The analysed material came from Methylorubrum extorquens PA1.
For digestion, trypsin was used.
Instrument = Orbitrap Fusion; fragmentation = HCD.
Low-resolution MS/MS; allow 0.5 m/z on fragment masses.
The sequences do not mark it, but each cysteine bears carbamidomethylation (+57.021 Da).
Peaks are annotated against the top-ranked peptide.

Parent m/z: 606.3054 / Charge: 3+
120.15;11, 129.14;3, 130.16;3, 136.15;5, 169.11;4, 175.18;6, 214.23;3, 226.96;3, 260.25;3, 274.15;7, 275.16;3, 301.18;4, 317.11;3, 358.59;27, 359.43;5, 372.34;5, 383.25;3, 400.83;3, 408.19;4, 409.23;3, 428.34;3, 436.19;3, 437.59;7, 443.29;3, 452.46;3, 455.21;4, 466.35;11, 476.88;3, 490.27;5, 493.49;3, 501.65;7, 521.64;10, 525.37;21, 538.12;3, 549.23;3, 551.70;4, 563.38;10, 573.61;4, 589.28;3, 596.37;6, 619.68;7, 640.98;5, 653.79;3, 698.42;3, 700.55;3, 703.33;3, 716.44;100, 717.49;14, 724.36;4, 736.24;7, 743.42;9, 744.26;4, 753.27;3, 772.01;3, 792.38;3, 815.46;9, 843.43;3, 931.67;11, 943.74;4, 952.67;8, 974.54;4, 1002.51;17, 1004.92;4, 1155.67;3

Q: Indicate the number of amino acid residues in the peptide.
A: Length: 17 residues.

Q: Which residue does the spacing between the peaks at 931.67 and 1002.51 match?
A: The gap equals 70.84 and corresponds to alanine (A), which has a residue mass of 71.04.

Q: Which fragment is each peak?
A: 120.15 = imm(F) | 175.18 = y1 | 214.23 = b2 | 274.15 = y2 | 358.59 = y6++ | 372.34 = b7++ | 466.35 = b9++ | 490.27 = y4 | 525.37 = b5 | 596.37 = b6 | 698.42 = y6-H2O | 716.44 = y6 | 717.49 = y6 M+1 | 743.42 = b7 | 744.26 = b7 M+1 | 815.46 = y7 | 931.67 = b9 | 1002.51 = b10

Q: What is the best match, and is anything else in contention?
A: GRPVDAFMGAVPESEVR, probability 99%

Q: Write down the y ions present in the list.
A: y1, y2, y4, y6 and y7.